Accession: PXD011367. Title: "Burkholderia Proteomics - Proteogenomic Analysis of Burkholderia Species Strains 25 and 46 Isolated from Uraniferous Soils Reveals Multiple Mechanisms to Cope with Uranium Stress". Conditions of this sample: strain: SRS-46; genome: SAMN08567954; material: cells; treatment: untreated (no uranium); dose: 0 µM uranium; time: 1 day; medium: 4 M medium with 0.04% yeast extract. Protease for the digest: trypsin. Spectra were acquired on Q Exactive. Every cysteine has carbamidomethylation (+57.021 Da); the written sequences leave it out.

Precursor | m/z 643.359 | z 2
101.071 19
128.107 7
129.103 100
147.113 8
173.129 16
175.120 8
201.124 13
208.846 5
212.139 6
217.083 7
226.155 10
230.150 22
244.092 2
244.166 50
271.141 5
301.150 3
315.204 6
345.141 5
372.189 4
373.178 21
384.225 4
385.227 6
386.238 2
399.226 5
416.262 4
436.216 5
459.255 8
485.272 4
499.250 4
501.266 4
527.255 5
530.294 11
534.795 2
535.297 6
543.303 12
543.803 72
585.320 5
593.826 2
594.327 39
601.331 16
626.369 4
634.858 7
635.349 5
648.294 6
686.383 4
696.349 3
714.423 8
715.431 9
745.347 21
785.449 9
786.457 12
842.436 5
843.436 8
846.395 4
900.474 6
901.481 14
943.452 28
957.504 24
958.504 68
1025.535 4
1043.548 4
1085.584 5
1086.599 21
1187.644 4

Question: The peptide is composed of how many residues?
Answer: 14 residues in total.

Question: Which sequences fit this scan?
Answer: VTKGDALAAGSAPK
Match confidence: almost certain
Alternative assignments: none

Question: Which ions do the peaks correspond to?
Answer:
- y1-H2O+, 129.103
- y1+, 147.113
- a2+, 173.129
- b2+, 201.124
- y2-H2O+, 226.155
- internal-GDA, 244.092
- y2+, 244.166
- internal-KGD, 301.150
- y3+, 315.204
- internal-KGDA, 372.189
- y4-H2O+, 384.225
- b4+, 386.238
- y5+, 459.255
- b5+, 501.266
- y6+, 530.294
- y12-NH3++, 534.795
- y12++, 543.303
- y13-NH3++, 585.320
- y13++, 593.826
- y7+, 601.331
- y8+, 714.423
- y9+, 785.449
- y10+, 900.474
- y11+, 957.504
- b12-NH3+, 1025.535
- y12+, 1085.584

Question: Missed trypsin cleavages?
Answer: n = 1; after K3.

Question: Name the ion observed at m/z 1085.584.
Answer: m/z 1085.584 is labelled y12+, which refers to the last 12 residues (KGDALAAGSAPK), charge 1+.

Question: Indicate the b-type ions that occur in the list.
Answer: b2, b4 and b5.